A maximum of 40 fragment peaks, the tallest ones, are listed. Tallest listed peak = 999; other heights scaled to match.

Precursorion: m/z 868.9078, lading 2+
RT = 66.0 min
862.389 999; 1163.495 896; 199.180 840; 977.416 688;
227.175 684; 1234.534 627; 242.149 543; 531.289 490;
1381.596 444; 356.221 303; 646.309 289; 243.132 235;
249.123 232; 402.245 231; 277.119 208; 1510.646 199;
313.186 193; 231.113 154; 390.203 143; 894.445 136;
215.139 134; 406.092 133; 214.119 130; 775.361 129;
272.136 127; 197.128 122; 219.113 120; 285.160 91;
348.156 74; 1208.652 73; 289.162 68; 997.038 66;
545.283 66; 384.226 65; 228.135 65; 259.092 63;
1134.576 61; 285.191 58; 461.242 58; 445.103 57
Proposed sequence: LLEFAWDSEDELNR (confidence 0.99)
Modified residues: none
Elemental formula: C77H113N19O27
Share of listed intensity explained: 80%
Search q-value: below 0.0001
From protein: C2 domain-containing protein (LMXM_33_2540, E9B545)
Protein positions: 508-521
Organism: Leishmania mexicana
Measured neutral mass: 1735.801 Da
Ions assigned: 199.180 [a2]; 215.139 [int(LE-CO)]; 219.113 [int(FA)]; 227.175 [b2]; 228.135 [int(LN)]; 243.132 [int(LE)]; 249.123 [int(EF-CO)]; 272.136 [y2-NH3]; 277.119 [int(EF)]; 289.162 [y2]; 348.156 [int(EFA)]; 356.221 [b3]; 390.203 [int(LEF)]; 402.245 [y3]; 461.242 [int(LEFA)]; 531.289 [y4]; 646.309 [y5]; 775.361 [y6]; 862.389 [y7]; 977.416 [y8]; 1163.495 [y9]; 1234.534 [y10]; 1381.596 [y11]; 1510.646 [y12]

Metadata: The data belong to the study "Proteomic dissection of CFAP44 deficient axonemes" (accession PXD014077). The sample under study is from Leishmania mexicana MHOM/GT/2001/U1103. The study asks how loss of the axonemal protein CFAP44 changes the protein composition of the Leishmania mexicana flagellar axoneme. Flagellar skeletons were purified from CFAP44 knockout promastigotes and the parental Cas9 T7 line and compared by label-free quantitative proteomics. Peptides were generated by digestion with trypsin. Fragment spectra were generated by HCD and measured on Q Exactive.